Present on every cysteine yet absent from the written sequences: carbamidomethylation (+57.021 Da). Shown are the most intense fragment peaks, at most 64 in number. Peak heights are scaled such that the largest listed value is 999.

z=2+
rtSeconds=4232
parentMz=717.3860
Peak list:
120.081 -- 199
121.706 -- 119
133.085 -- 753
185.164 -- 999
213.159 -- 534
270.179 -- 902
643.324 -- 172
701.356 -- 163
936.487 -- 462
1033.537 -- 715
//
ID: VIGMPPPVFYWK
Reliability: 0.90
Next best: none
PTMs: none
Error: -0.2 ppm
Intensity explained: 83%
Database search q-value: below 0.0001
Source protein: Myopalladin (MYPN, Q86TC9)
Protein positions: 1195-1206
Observed mass: 1432.757 Da
Stretches of unproven order: V1-I2, P6-V8, F9-K12
Fragment annotation:
m/z 120.081: imm. F
m/z 185.164: a2
m/z 213.159: b2
m/z 270.179: b3
m/z 643.324: y4
m/z 701.356: int(PPPVFY)
m/z 936.487: y7
m/z 1033.537: y8

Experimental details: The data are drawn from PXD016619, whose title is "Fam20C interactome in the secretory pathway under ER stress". This sample is of Homo sapiens origin. Recorded for this sample: strain: HepG2; material: cells; genotype: FLAG-tagged Fam20C overexpression; extract: anti-FLAG immunoprecipitation, in-gel digest. Enzymatic digestion was performed using trypsin. Fragmentation was carried out by HCD, with Q Exactive as the instrument.